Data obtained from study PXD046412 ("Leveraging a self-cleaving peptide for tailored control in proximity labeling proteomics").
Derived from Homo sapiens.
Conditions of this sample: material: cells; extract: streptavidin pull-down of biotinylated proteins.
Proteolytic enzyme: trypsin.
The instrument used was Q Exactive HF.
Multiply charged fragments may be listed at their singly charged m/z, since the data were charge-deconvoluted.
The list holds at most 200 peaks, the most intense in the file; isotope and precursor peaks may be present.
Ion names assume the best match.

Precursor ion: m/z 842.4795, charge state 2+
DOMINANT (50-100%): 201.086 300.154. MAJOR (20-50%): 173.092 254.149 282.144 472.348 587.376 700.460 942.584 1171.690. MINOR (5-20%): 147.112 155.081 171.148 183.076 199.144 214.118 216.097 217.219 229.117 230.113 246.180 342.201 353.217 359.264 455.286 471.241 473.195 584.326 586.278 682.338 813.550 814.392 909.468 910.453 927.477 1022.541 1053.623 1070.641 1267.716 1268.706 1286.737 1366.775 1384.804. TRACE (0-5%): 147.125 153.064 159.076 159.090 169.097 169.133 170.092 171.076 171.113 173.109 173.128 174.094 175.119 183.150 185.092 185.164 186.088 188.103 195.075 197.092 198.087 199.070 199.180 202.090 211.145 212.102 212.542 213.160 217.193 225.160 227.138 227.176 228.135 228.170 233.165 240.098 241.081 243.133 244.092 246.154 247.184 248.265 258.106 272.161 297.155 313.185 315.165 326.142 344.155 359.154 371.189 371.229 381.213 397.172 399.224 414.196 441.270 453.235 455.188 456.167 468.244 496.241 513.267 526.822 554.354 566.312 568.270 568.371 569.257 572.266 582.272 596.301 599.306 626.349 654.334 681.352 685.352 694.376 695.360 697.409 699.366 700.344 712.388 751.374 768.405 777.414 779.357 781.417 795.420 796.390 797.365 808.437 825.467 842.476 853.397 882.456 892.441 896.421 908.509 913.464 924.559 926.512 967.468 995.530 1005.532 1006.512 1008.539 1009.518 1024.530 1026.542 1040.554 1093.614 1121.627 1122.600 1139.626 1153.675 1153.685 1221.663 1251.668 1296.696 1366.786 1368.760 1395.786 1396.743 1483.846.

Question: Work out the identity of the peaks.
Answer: y1 at 147.11, y2 at 246.18, y3 at 359.26, y4 at 472.35, y5 at 587.38, y6 at 700.46, y8 at 942.58, y9 at 1070.64, y10 at 1171.69, y12 at 1384.80, b2 at 201.09, b3 at 300.15, b4 at 399.22, b5 at 513.27, y2-H2O at 228.17, y9-NH3 at 1053.62, y9-H2O 2+ at 526.82, y10-H2O at 1153.68, y11-H2O at 1267.72, y11-NH3 at 1268.71, y12-H2O at 1366.79, b2-H2O at 183.08, b3-H2O at 282.14, b4-H2O at 381.21, b5-NH3 at 496.24, b6-H2O at 596.30, b8-H2O at 853.40, b9-NH3 at 967.47, a2 at 173.09, a3 at 272.16, a4 at 371.23, prec 2+ at 842.48, int AV at 171.11, int VV-CO at 171.15, int LV-CO at 185.16, int NT-CO at 188.10, int NT-H2O at 198.09, int VV at 199.14, int LL-CO at 199.18, int TQ-H2O at 212.10, int LV at 213.16, int VN at 214.12, int NT at 216.10, int LL at 227.18, int LD at 229.12, int TQ at 230.11, int QE-H2O at 240.10, int EL at 243.13, int QE at 258.11, int VNT-H2O at 297.16, int VVN at 313.19, int VNT at 315.17, int NTQ-H2O at 326.14, int LLD at 342.20, int NTQ at 344.16, int TQE at 359.15, int QEL at 371.19, int DLLV at 441.27, int LLDL at 455.29, int ELLD at 471.24, int NTQE at 473.20, a2 13C at 174.09, b2 13C at 202.09, y2 13C at 247.18

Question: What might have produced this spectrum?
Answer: EAVVNTQELLDLLVK, high

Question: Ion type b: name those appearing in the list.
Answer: b2, b3, b4 and b5.

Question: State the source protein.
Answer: Pre-mRNA-processing-splicing factor 8 (PRPF8, Q6P2Q9), residues 1276 to 1290.

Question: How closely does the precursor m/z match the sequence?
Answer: m/z (calc) = 842.4800; error = -0.6 ppm.